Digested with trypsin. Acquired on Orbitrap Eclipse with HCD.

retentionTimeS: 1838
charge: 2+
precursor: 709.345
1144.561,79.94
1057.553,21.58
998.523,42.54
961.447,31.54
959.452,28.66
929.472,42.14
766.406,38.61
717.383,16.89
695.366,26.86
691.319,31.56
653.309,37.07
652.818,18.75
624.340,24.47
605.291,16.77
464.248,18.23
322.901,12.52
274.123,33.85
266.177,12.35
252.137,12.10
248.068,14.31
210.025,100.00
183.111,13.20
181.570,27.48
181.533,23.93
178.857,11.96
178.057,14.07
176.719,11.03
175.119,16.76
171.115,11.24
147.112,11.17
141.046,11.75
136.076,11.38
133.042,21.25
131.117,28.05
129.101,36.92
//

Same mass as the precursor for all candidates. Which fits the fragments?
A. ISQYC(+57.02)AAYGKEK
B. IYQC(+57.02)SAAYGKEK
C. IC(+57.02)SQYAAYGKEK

IC(+57.02)SQYAAYGKEK, choice C. In terms of matched b and y ions, the counts are 4 for A, 4 for B and 7 for C.

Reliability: secure, 99%
Marked peaks: 129.101: y(1)-H2O | 133.042: imm. C(cam) | 136.076: imm. Y | 147.112: y(1) | 274.123: b(2) | 624.340: y(5) | 695.366: y(6) | 766.406: y(7) | 929.472: y(8) | 1144.561: y(10)